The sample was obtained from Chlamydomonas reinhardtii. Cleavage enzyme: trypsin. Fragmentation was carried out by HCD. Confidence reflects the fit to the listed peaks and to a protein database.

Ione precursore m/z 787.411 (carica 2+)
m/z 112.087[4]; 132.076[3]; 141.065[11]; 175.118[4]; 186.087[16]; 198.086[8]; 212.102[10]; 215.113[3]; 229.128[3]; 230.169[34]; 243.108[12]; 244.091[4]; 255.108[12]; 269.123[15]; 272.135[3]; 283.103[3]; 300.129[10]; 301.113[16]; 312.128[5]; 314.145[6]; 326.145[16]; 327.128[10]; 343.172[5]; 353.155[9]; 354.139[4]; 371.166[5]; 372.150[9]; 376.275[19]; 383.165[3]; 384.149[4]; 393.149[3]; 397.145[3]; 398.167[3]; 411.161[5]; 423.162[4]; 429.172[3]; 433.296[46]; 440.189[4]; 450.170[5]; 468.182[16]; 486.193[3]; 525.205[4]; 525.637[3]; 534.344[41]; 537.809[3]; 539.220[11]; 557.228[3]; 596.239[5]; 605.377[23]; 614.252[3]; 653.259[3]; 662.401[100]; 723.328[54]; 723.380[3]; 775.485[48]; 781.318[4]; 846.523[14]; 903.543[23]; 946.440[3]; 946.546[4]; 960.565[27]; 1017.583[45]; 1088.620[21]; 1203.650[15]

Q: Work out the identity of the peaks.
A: 376.28 y1+ +K(+229.16); 433.30 y2+ +G; 534.34 y3+ +T; 605.38 y4+ +A; 662.40 y5+ +G; 775.49 y6+ +L; 846.52 y7+ +A; 903.54 y8+ +G; 960.57 y9+ +G; 1017.58 y10+ +G; 1088.62 y11+ +A; 1203.65 y12+ +D; 186.09 b3+ +GGA; 243.11 b4+ +G; 300.13 b5+ +G; 371.17 b6+ +A; 486.19 b7+ +D; 557.23 b8+ +A; 614.25 b9+ +G; 353.16 b6-H2O+; 468.18 b7-H2O+; 539.22 b8-H2O+; 596.24 b9-H2O+; 653.26 b10-H2O+; 781.32 b12-H2O+; 215.11 a4+; 272.14 a5+; 343.17 a6+; 244.09 int(GAD); 301.11 int(GGAD); 230.17 intact tag

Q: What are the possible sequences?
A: GGAGGADAGGGALGATGK(+229.16) [99%]